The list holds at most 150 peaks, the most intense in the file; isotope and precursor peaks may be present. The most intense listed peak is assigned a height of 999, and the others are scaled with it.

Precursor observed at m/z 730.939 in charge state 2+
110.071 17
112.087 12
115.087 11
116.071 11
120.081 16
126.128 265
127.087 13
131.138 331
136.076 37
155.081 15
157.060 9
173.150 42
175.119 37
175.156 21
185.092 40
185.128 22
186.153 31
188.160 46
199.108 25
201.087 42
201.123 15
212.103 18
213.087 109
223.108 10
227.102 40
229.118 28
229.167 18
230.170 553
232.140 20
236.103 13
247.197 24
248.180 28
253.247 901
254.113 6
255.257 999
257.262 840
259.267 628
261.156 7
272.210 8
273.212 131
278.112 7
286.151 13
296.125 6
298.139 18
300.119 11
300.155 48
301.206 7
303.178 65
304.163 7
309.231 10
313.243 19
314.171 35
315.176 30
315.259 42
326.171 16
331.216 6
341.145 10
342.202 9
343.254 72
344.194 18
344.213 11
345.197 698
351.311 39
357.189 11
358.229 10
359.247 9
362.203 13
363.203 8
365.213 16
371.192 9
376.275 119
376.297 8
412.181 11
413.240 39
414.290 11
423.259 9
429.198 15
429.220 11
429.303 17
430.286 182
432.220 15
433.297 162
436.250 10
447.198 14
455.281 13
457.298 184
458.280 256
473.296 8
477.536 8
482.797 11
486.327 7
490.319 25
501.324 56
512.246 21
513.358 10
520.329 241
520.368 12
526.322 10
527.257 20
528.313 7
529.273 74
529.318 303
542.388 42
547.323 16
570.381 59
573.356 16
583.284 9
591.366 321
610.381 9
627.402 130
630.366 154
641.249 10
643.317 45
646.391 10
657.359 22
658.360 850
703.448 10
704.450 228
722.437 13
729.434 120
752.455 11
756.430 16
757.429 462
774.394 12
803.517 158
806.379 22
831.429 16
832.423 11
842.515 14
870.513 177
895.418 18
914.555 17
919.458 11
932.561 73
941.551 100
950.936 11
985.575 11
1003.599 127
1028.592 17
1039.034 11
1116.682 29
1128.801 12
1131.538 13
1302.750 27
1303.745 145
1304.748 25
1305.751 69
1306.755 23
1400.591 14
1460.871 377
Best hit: [+229.1629]-DIAEVIASGK[+229.1629]
Assignment confidence: almost certain
Other possibilities: none close
Modifications: a TMT 6/10/11-plex tag on the N-terminus and a TMT 6/10/11-plex tag on K10
Molecular formula: C59[13C]8H115N13[15N]2O20
Explained intensity: 52%
Backbone bonds with an ion: 9 of 9
Measured neutral mass: 1459.863 Da
Annotation:
y1: 376.28
y2: 433.30
y3: 520.33
y4: 591.37
y5: 704.45
y6: 803.52
y7: 932.56
y8: 1003.60
y9: 1116.68
b1: 345.20
b2: 458.28
b3: 529.32
b4: 658.36
b5: 757.43
b6: 870.51
b7: 941.55
y1-NH3: 359.25
y4-H2O: 573.36
y5-NH3(2+): 344.21
y7-H2O: 914.56
a2: 430.29
a3: 501.32
a4: 630.37
a5: 729.43
a6: 842.52
precursor: 1460.87
internal IA: 185.13
internal AE: 201.09
internal EV-CO: 201.12
internal EV: 229.12
internal AEV: 300.16
internal IAE: 314.17
internal EVI: 342.20
internal IAEV: 413.24
cleaved tag: 230.17
tag reporter: 126.13
tag reporter: 131.14

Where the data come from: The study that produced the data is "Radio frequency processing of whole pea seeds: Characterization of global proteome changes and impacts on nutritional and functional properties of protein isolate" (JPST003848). This one is from Lathyrus oleraceus subsp. oleraceus. The sample: material: seed protein isolate. Enzymatic digestion was performed using trypsin. Spectra were acquired on Q Exactive.